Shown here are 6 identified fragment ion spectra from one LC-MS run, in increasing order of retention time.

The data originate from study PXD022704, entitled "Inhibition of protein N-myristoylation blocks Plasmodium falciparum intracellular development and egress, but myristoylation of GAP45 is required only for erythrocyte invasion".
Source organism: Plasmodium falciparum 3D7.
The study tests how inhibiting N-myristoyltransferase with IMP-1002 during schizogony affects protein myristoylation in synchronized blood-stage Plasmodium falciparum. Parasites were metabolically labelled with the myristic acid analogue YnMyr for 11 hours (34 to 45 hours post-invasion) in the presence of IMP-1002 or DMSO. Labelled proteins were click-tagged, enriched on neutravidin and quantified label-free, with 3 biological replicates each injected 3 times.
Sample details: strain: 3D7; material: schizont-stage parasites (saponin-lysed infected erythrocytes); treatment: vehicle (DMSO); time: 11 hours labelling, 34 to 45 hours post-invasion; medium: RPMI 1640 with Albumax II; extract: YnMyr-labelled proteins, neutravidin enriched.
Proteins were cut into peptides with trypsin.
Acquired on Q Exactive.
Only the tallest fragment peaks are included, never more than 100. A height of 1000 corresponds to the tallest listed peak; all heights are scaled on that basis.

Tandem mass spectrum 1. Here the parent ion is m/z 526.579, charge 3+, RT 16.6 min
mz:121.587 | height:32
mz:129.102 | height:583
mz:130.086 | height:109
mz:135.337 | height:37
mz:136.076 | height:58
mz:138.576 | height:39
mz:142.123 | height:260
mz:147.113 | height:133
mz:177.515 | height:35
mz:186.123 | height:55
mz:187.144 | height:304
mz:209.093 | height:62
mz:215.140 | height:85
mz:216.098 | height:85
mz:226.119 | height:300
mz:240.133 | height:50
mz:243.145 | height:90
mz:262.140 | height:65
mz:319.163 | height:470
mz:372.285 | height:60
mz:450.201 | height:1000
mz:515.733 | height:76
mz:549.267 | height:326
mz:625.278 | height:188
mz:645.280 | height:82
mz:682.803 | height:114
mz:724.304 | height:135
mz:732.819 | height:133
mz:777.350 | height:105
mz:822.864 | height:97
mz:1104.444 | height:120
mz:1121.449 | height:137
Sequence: ITNKDDNNNVMGDK - almost certain
Source protein: Uncharacterized protein (PF3D7_1113800, Q8IIM4) | Neutral mass: 1576.715 Da
Identified fragments: 450.201 = y4 | 129.102 = y1-H2O | 319.163 = y3 | 549.267 = y5 | 187.144 = a2 | 625.278 = y11(2+) | 1121.449 = y10 | 724.304 = y13-NH3(2+) | 147.113 = y1 | 732.819 = y13(2+) | 1104.444 = y10-NH3 | 130.086 = y1-NH3 | 777.350 = y7 | 243.145 = NK internal | 216.098 = TN internal | 215.140 = b2 | 262.140 = y2

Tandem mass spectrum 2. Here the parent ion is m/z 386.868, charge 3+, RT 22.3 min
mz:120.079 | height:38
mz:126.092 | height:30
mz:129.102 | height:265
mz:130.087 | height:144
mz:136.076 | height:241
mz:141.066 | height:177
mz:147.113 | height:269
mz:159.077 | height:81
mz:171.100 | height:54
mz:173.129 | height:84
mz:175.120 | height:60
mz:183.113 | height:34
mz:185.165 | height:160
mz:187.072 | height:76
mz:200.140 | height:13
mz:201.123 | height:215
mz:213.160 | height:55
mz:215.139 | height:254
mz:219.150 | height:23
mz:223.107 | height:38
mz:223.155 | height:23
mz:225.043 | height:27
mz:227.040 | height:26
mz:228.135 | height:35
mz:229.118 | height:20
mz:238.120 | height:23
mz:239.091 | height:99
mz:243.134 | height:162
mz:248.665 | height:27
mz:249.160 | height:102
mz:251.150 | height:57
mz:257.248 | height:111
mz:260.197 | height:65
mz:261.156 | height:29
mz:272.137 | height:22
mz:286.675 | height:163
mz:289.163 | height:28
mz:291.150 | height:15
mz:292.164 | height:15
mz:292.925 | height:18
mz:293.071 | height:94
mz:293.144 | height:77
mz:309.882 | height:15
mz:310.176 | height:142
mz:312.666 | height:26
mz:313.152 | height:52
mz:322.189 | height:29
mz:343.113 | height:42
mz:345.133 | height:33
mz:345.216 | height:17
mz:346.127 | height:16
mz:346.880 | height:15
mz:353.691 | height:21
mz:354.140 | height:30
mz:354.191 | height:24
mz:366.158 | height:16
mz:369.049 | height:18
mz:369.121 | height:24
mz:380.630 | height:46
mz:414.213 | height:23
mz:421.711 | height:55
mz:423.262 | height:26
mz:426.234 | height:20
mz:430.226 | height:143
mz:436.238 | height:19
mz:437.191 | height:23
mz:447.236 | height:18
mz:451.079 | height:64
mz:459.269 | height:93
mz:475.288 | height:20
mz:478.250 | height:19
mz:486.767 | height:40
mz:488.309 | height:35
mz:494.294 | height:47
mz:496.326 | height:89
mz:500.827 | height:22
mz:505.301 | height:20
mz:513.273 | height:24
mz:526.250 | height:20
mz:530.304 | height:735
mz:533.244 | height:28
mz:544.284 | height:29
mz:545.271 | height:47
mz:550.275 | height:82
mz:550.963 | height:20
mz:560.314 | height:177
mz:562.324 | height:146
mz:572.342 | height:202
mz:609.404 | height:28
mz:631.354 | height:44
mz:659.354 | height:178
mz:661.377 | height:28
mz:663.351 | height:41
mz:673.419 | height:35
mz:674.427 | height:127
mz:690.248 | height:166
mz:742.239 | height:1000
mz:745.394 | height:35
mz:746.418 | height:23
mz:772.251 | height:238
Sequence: ADLNNHAIYK - almost certain
Source protein: Rhoptry-associated protein 3 (PF3D7_0501500, Q8I485) | Neutral mass: 1157.582 Da
Identified fragments: 147.113 = y1 | 129.102 = y1-H2O | 136.076 = immonium Y | 130.087 = y1-NH3 | 430.226 = y7(2+) | 310.176 = y2 | 159.077 = a2 | 293.144 = y2-NH3 | 187.072 = b2 | 421.711 = y7-NH3(2+) | 494.294 = y4 | 631.354 = y5 | 486.767 = y8(2+) | 745.394 = y6 | 544.284 = y9(2+) | 423.262 = y3 | 478.250 = y8-NH3(2+) | 292.164 = y2-H2O

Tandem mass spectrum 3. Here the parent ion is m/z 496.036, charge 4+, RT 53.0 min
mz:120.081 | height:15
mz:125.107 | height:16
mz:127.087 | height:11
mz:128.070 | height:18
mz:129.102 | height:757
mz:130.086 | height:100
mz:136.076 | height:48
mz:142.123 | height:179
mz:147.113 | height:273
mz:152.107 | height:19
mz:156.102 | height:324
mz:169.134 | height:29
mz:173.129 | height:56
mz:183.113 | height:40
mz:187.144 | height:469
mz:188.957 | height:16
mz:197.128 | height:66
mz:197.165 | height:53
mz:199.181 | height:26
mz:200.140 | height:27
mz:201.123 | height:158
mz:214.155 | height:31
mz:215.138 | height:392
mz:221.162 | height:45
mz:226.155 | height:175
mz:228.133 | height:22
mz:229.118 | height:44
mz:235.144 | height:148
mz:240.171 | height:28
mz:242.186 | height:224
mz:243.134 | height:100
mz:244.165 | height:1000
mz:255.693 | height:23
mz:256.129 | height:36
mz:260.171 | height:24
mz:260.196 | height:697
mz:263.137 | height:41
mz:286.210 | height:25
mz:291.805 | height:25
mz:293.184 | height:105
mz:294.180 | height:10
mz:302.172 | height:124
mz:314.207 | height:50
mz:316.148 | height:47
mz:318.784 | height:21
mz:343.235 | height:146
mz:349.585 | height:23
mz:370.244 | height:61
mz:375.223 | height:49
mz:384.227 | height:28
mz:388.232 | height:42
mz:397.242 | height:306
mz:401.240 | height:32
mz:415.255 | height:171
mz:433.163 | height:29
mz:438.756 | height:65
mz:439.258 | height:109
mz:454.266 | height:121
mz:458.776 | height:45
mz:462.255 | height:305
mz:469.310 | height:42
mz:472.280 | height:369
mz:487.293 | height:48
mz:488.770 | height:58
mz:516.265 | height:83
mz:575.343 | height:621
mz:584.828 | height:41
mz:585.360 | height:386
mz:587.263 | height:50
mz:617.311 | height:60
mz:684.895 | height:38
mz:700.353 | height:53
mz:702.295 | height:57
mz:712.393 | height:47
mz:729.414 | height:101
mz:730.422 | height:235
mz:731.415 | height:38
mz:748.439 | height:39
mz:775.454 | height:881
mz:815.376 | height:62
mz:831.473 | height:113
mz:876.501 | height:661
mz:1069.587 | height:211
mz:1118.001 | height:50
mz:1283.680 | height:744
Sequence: LKQVLDKDEVDILEVPK - almost certain
Source protein: SWIB/MDM2 domain-containing protein (PF3D7_0518200, C0H4E7) | Neutral mass: 1980.115 Da
Identified fragments: 244.165 = y2 | 129.102 = y1-H2O | 1283.680 = b11 | 585.360 = y5 | 472.280 = y4 | 147.113 = y1 | 242.186 = b2 | 1069.587 = b9 | 226.155 = b4-H2O(2+) | 343.235 = y3 | 454.266 = y4-H2O | 293.184 = y5(2+) | 130.086 = y1-NH3 | 370.244 = b3 | 469.310 = b4 | 584.828 = b10(2+)

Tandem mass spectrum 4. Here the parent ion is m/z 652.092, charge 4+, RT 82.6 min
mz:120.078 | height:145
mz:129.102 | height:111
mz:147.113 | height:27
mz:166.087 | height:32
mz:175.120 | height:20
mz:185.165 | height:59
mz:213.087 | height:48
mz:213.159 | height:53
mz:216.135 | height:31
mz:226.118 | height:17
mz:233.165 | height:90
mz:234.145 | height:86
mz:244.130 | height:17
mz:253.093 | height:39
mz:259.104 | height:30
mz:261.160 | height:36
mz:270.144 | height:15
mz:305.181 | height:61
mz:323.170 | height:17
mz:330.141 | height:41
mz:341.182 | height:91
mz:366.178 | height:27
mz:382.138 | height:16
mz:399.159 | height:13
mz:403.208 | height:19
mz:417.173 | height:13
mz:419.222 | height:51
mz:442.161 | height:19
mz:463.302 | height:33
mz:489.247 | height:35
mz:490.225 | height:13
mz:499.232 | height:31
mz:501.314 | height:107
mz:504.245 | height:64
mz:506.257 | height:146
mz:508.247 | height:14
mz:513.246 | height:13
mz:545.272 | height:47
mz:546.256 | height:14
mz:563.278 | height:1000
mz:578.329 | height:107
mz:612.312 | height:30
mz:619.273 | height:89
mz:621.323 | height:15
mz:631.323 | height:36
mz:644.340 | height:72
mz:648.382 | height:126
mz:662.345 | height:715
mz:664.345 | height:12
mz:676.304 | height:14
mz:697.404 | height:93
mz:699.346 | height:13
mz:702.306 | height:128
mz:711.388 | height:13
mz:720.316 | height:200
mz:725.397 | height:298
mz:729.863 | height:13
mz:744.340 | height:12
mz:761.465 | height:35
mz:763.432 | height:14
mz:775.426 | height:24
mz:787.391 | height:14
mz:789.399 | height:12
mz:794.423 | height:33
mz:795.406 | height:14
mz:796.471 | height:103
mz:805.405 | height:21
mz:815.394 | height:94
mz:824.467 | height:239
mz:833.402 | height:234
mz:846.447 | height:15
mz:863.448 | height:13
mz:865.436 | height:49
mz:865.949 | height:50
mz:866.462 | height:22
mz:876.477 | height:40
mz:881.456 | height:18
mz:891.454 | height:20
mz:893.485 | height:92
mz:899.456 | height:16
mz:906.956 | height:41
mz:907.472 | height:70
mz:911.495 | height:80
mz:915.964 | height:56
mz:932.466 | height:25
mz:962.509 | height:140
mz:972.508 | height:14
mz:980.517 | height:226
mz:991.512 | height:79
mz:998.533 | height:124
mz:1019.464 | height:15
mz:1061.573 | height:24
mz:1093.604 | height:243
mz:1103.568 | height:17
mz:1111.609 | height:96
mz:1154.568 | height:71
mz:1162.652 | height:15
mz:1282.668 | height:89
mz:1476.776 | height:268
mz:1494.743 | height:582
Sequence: VLIHDFVSSLPDKYDTLVGSNASK - almost certain
Source protein: Multidrug resistance protein 1 (PF3D7_0523000, Q7K6A5) | Neutral mass: 2604.339 Da
Identified fragments: 563.278 = y6 | 662.345 = y7 | 1494.743 = y14 | 725.397 = b6 | 1093.604 = b10-H2O | 824.467 = b7 | 980.517 = b9-H2O | 720.316 = PDKYDT internal | 506.257 = y5 | 998.533 = b9 | 129.102 = y1-H2O | 578.329 = b5 | 796.471 = a7 | 1111.609 = b10 | 697.404 = a6 | 893.485 = b8-H2O | 341.182 = PDK internal | 619.273 = PDKYD internal | 1282.668 = y12 | 234.145 = y2 | 911.495 = b8 | 991.512 = y10 | 644.340 = y7-H2O | 1154.568 = y11 | 504.245 = PDKY internal | 305.181 = y3 | 185.165 = a2 | 915.964 = b16(2+) | 213.159 = b2 | 419.222 = y4 | 865.436 = b15(2+) | 213.087 = PD internal | 545.272 = y6-H2O | 330.141 = GSNA internal | 906.956 = b16-H2O(2+) | 876.477 = y9 | 253.093 = HD internal | 463.302 = b4 | 499.232 = HDFV internal | 216.135 = y2-H2O | 259.104 = GSN internal | 366.178 = IHD internal | 147.113 = y1 | 932.466 = y18-NH3(2+) | 775.426 = y8 | 891.454 = y17(2+) | 244.130 = DK internal | 546.256 = y6-NH3 | 972.508 = b17(2+) | 795.406 = y15-H2O(2+) | 699.346 = y13(2+) | 513.246 = IHDF internal

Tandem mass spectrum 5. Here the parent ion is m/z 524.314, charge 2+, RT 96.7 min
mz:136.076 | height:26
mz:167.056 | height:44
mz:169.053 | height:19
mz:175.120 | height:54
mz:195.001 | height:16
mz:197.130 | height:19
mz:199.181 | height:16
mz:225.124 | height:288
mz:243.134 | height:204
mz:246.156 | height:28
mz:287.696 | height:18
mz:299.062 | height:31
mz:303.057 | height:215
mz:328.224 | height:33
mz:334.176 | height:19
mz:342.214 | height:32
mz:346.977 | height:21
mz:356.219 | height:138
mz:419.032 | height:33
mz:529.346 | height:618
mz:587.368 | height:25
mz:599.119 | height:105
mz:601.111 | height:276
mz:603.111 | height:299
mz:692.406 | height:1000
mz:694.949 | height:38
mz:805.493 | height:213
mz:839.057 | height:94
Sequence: [+42.0106]-SIIYGLIAR - almost certain
Neutral mass: 1046.613 Da
Identified fragments: 692.406 = y6 | 529.346 = y5 | 225.124 = b2-H2O | 805.493 = y7 | 243.134 = b2 | 356.219 = b3 | 175.120 = y1 | 328.224 = a3 | 342.214 = y3-NH3 | 246.156 = y2 | 136.076 = immonium Y | 334.176 = IYG internal

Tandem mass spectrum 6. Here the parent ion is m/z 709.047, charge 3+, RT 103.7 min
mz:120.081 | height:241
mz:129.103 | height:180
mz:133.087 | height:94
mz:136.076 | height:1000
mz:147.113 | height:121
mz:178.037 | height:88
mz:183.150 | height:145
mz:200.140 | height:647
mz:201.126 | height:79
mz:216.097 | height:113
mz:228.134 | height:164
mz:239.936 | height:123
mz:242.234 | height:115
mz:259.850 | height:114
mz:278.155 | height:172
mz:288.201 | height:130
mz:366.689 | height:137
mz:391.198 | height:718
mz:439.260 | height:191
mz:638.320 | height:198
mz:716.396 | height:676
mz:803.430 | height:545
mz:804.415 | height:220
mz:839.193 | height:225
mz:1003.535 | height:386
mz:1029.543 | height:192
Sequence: NLYLVDQIYSLSPILDMK - highly likely
Source protein: Splicing factor 3B subunit 3, putative (PF3D7_1234800, Q8I574) | Neutral mass: 2124.119 Da
Identified fragments: 136.076 = immonium Y | 391.198 = b3 | 716.396 = y6 | 200.140 = a2 | 803.430 = y7 | 1003.535 = y9 | 129.103 = y1-H2O | 278.155 = y2 | 228.134 = b2 | 147.113 = y1